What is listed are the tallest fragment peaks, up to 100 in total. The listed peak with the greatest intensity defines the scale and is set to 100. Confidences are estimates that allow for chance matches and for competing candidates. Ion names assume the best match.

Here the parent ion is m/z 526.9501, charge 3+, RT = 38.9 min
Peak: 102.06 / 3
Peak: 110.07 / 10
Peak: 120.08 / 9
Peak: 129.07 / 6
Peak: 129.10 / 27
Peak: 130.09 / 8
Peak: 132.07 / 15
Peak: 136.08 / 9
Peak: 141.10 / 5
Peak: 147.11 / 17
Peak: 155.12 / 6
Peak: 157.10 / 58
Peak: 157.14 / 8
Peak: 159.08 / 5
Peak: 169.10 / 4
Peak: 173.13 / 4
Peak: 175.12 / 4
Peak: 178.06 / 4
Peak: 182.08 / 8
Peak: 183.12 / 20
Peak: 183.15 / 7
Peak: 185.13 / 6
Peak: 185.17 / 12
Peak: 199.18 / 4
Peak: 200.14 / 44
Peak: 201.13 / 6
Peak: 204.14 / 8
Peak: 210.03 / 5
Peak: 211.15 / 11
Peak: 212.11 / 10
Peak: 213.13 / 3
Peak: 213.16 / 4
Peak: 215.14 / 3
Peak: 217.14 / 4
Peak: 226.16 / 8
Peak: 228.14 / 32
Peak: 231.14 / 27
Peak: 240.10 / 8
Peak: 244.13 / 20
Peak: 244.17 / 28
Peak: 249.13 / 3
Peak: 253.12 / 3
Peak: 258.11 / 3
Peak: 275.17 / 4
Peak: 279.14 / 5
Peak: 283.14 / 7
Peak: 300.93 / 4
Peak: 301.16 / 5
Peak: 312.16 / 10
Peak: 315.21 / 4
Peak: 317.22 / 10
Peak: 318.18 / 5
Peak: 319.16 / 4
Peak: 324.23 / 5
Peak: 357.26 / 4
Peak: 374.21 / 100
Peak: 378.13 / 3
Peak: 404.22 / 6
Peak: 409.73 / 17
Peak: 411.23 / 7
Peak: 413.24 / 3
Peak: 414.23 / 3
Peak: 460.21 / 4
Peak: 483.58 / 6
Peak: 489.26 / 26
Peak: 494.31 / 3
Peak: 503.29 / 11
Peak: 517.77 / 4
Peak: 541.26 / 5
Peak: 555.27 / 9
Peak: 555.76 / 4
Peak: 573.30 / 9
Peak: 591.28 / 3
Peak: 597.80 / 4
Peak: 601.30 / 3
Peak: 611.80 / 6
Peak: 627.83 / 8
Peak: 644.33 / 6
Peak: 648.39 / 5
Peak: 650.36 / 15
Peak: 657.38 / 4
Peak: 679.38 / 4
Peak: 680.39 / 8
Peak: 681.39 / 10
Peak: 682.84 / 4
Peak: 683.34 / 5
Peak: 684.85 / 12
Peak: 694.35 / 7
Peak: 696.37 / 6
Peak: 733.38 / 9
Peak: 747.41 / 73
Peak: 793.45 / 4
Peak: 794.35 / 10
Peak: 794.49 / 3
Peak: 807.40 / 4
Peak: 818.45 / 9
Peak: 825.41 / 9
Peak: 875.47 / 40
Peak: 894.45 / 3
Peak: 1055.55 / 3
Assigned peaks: 147.11 y1, 244.17 y2, 357.26 y3, 494.31 y4, 657.38 y5, 1055.55 y9, 627.83 y11++, 684.85 y12++, 733.38 y13++, 489.26 y13+++, 211.15 b2, 611.80 b11++, 129.10 y1-H2O, 130.09 y1-NH3, 226.16 y2-H2O, 183.15 a2, 110.07 Imm-H, 120.08 Imm-F, 136.08 Imm-Y
Assignment: IPNAQGGFHYHLPK
Match confidence: strong, 90%
Modified residues: none; Monoisotopic mass: 1577.8103 Da; Cleavages seen: 9 of 13; Precursor neutral mass: 1577.828 Da

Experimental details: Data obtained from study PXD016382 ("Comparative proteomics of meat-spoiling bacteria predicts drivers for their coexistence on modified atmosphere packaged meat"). The sample: material: bacterial cells; medium: meat simulation medium; time: exponential growth phase. Peptides were produced with trypsin as the protease. Tandem mass spectra were obtained on Q Exactive HF-X by means of HCD fragmentation.